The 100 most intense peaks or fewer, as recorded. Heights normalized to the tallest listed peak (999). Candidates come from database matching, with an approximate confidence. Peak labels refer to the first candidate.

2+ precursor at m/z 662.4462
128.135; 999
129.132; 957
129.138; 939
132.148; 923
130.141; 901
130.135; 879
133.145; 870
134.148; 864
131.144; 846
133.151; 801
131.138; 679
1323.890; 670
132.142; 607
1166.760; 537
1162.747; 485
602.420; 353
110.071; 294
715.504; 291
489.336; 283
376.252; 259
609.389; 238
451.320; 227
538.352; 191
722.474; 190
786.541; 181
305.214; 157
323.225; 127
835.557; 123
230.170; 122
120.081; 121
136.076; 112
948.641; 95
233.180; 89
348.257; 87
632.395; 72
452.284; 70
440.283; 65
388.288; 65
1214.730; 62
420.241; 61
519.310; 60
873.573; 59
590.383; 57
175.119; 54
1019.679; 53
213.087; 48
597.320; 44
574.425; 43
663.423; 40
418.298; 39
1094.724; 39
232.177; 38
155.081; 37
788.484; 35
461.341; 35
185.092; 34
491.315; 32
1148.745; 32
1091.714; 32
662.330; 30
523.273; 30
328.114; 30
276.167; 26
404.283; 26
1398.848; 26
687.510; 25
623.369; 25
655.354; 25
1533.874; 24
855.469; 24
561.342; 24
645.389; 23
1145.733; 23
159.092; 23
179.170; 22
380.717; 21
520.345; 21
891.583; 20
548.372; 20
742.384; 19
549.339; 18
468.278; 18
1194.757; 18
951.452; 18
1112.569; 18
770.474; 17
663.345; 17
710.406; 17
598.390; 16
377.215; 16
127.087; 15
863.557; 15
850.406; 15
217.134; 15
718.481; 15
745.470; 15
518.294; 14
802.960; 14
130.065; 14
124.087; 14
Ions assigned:
ion	m/z
reporter	128.135
reporter	129.132
reporter	129.138
reporter	130.135
reporter	130.141
reporter	131.138
reporter	131.144
reporter	132.142
reporter	132.148
reporter	133.145
reporter	133.151
reporter	134.148
tag ion	305.214
a1	348.257
b1	376.252
y1	451.320
a2	461.341
b2	489.336
y2-H2O	520.345
y2	538.352
a3	574.425
b3	602.420
y3	609.389
a4	687.510
b4	715.504
y4	722.474
b5	786.541
y5	835.557
b6	873.573
y6	948.641
precursor	1323.890
Sequence: (+304.21)-ALLLASK(+304.21) (0.50); or (+304.21)-AILLASK(+304.21) (0.50)
I/L variants: identical fragment masses.
Measured neutral mass: 1322.878 Da

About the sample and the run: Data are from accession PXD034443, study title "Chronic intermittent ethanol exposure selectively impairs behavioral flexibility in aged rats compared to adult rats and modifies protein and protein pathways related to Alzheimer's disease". Species sampled: Rattus norvegicus. The proteins underwent trypsin digestion. Instrument = Q Exactive HF.